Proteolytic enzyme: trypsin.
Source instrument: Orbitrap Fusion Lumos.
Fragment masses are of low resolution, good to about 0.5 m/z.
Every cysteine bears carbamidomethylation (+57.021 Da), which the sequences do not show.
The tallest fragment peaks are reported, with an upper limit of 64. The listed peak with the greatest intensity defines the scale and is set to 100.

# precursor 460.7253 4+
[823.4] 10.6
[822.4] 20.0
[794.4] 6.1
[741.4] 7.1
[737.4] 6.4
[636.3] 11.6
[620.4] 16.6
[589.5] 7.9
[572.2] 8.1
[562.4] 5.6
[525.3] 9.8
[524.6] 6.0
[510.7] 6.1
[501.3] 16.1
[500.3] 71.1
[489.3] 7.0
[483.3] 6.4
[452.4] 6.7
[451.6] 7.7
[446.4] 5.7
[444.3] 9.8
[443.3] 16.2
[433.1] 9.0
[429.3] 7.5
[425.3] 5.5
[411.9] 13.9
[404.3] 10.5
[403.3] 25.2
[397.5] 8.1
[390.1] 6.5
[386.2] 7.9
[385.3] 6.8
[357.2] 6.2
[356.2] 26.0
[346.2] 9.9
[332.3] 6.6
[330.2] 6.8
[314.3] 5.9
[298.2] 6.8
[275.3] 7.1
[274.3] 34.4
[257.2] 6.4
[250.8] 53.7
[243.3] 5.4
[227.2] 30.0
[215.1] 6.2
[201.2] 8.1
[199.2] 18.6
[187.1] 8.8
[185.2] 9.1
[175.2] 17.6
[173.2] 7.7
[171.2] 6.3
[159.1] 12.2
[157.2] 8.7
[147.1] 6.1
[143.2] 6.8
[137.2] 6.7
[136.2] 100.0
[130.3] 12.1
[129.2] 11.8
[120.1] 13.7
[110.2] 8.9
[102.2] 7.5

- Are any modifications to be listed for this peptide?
  No reportable modification.

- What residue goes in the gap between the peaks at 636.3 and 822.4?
  With a residue mass of 186.1, tryptophan (W) matches the gap of 186.1.

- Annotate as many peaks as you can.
  175.2 -> y1, 274.3 -> y2, 403.3 -> y3, 500.3 -> y4, 250.8 -> y4^2+, 332.3 -> y5^2+, 489.3 -> b4, 636.3 -> b5, 822.4 -> b6, 411.9 -> b6^2+, 589.5 -> b9^2+, 157.2 -> y1-H2O, 257.2 -> y2-NH3, 385.3 -> y3-H2O, 386.2 -> y3-NH3, 483.3 -> y4-NH3, 794.4 -> a6, 110.2 -> imm. H, 120.1 -> imm. F, 136.2 -> imm. Y, 159.1 -> imm. W, 501.3 -> y4 iso1, 823.4 -> b6 iso1

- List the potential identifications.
  LHTHFWPEEYPEVR
How sure: 0.99

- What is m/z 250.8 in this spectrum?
  That peak, m/z 250.8, is y4^2+: the last 4 residues (PEVR), charge 2+.

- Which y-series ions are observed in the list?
  y1, y2, y3, y4 and y5.

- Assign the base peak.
  The ion imm. Y accounts for m/z 136.2: the immonium ion of tyrosine.

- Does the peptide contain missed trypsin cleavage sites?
  Missed sites: 0.